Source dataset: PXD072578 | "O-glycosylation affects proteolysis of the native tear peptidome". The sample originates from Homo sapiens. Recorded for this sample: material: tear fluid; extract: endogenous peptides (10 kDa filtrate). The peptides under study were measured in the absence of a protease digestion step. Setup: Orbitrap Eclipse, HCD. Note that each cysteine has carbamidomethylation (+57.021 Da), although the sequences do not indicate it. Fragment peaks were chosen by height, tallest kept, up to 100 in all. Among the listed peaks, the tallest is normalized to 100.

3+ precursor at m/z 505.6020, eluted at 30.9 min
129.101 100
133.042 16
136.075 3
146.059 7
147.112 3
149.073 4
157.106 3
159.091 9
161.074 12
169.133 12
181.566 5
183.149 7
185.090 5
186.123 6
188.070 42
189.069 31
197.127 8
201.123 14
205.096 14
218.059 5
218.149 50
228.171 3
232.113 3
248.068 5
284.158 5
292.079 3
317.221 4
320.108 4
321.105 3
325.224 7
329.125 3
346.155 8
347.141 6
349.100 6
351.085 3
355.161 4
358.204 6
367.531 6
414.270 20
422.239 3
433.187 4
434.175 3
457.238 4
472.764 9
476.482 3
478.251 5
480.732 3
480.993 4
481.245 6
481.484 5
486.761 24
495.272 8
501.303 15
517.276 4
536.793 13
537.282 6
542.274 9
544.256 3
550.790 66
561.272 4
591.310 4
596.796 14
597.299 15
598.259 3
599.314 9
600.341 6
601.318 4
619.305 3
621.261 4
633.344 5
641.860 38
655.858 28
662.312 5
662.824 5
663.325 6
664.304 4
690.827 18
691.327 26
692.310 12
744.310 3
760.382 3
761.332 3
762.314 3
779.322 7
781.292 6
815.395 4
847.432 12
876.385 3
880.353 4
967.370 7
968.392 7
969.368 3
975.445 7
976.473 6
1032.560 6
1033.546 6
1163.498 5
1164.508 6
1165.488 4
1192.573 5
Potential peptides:
  RPARHPQEQPLW: high, 99%
Modifications: none | Formula: C68H103N23O17 | Theoretical neutral mass: 1513.7902 Da | Bond coverage: 6 of 11 | Protein: Proline-rich protein 4 (PRR4, Q16378) | Residues: 123-134 | Species: Homo sapiens
Annotation: 159.091 (immonium W), 205.096 (y1), 358.204 (b6++), 422.239 (b7++), 478.251 (b8-NH3++), 486.761 (b8++), 542.274 (b9-NH3++), 550.790 (b9++), 599.314 (b10++), 600.341 (b5-H2O), 655.858 (b11++)
Likely co-fragmented peptide: MGMCGKSCVSPVKA (3+), giving 189.069 (b2), 218.149 (y2), 317.221 (y3), 320.108 (b3), 414.270 (y4), 501.303 (y5), 847.432 (y8)